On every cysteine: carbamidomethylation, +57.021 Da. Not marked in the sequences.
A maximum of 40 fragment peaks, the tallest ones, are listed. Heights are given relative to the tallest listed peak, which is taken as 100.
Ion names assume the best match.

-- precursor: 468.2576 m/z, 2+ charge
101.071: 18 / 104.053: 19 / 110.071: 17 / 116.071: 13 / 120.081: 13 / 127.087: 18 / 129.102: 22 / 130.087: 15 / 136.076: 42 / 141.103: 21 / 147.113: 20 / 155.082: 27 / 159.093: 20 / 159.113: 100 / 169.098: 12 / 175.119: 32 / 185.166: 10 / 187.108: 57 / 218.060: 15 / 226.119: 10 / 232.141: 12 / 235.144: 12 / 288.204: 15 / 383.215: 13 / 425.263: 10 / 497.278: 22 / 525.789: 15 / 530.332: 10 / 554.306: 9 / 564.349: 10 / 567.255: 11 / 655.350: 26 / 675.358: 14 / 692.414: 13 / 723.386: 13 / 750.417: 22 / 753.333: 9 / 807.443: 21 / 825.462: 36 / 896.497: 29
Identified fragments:
147.113	y1 +K
218.060	b2 +GC
129.102	y1-18
130.087	y1-17
104.053	immonium M
Match: GCIM[+15.9949]VLVK
Posterior probability: 90%
PTMs: oxidation on M4 | Chemical formula: C40H74N10O11S2 | Calculated monoisotopic mass: 934.4980 Da | Intensity explained: 11% | Cleavages seen: 2 of 7 | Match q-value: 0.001 | From protein: H/ACA ribonucleoprotein complex subunit 2 (732976, Q1HPV4) | Position in protein: 126-133 | Precursor neutral mass: 934.501 Da | Order taken from the database: G1-C2, I3-V7
Looks chimeric with: SVAPGPAGLTEHLR, charge 3, m/z 468.93; its peaks: y1 175.119, b2 187.108, y2 288.204, y3 425.263, y4 554.306, y5 655.350, b9 750.417, y7 825.462, y8 896.497

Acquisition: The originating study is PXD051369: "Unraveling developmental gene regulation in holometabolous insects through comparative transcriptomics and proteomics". The sample comes from Bombyx mori. Recorded for this sample: material: whole animal; time: pupa, day 3 post-pupation; stage: pupa. Digestion: trypsin. Precursors were fragmented using HCD; instrument: Orbitrap Exploris 480.